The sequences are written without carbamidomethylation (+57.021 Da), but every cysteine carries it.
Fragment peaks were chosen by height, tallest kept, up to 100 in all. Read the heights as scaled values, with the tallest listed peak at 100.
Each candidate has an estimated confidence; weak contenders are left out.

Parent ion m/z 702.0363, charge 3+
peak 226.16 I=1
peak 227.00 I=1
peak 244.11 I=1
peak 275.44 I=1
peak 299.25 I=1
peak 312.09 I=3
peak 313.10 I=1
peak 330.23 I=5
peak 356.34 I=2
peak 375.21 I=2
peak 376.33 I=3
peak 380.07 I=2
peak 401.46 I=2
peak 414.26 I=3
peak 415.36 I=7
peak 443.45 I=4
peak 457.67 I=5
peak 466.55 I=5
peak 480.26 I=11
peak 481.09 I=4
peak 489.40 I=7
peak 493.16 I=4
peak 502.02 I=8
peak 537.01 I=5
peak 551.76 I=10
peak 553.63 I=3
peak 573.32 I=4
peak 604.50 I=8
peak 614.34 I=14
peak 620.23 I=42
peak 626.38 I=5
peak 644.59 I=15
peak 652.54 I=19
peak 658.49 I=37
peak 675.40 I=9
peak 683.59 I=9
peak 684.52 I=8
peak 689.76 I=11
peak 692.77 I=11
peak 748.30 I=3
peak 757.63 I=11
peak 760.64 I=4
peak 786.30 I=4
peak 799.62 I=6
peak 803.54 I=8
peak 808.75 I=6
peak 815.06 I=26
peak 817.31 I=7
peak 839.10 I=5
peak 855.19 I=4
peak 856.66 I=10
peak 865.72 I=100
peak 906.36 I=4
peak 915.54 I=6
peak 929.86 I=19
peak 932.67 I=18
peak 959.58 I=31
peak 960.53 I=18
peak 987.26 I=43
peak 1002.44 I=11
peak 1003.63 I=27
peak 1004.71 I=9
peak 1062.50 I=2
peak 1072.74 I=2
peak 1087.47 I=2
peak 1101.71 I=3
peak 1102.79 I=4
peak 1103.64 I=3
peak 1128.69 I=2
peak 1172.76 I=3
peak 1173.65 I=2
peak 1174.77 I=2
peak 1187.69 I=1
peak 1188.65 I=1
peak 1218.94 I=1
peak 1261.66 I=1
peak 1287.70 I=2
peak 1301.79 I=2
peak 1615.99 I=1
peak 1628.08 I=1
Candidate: MN[+0.9840]KTDLINAVAEQADLTKK
Reliability: very likely, 95%
Mods: deamidation on N2; Monoisotopic mass: 2103.0882 Da; Precursor error: -0.5 ppm; Bond coverage: 15 of 18; Organism: Staphylococcus aureus
Interpreted peaks: 375.21 [b3], 376.33 [y3], 466.55 [b8(2+)], 489.40 [y4], 502.02 [b9(2+)], 551.76 [y10(2+) or b10(2+)], 573.32 [b5-18], 604.50 [y5], 614.34 [y17-18(3+)], 620.23 [y17(3+)], 644.59 [y12(2+)], 652.54 [y18-18(3+)], 658.49 [y18(3+) or y6-17], 675.40 [y6], 757.63 [y14(2+)], 803.54 [y7], 808.75 [b15(2+)], 815.06 [y15(2+)], 817.31 [b7], 865.72 [y16(2+)], 929.86 [y17(2+)], 932.67 [y8], 987.26 [y18(2+)], 1002.44 [b9], 1003.63 [y9], 1004.71 [y9 iso1], 1101.71 [b10], 1102.79 [y10], 1103.64 [y10 iso1], 1172.76 [b11], 1287.70 [y12], 1301.79 [b12]

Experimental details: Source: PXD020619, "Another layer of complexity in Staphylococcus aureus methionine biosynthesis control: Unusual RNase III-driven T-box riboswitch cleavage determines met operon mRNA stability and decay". Material from Staphylococcus aureus subsp. aureus str. Newman was analysed. Sample conditions: strain: Newman; material: cells; medium: chemically defined medium without methionine; treatment: methionine addition after methionine deprivation; dose: 10 mM methionine. Digested with trypsin. Expect fragment mass errors of up to 0.5 m/z.